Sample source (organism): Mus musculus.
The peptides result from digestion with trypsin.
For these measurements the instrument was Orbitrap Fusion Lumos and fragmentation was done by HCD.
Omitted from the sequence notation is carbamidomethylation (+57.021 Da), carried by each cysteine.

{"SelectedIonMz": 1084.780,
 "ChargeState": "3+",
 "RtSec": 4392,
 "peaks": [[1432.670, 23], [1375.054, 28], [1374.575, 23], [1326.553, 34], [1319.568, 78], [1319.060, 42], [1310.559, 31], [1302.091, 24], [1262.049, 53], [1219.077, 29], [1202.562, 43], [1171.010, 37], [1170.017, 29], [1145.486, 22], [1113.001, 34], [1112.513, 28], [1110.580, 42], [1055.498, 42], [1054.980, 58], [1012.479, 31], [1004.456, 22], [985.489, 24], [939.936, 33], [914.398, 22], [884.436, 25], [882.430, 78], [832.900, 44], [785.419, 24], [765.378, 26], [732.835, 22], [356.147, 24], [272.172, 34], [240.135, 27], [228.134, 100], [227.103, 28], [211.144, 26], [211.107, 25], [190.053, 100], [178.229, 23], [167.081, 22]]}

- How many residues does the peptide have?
  It has 27 residues.

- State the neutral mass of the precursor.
  Using (m/z − 1.00728) × 3, the mass is 3251.318 Da.

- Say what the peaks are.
  190.05: b1
272.17: y2
732.84: y12 2+
832.90: y14 2+
882.43: y15 2+
939.94: y16 2+
985.49: y8-NH3
1004.46: y17 2+
1054.98: y18 2+
1112.51: y19 2+
1170.02: y20 2+
1202.56: y10
1310.56: y22 2+
1319.06: y23-H3PO4 2+
1319.57: y23-H3PO4 2+ isotope

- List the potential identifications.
  [Acetyl]-M[Oxidation]LSQDS[Phospho]NDDTEDVSLFDAEEETTNRPR
ID confidence: probable
Runners-up: [Acetyl]-M[Oxidation]LS[Phospho]QDSNDDTEDVSLFDAEEETTNRPR (outside chance)
The site of the modification is ambiguous.

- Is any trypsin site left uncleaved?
  Missed cleavages: none.

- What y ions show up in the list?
  y2, y10, y12, y14, y15, y16, y17, y18, y19, y20 and y22.

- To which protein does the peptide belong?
  Golgi apparatus membrane protein TVP23 homolog B (Tvp23b, Q9D8T4), residues 1 to 27.

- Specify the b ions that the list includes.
  b1.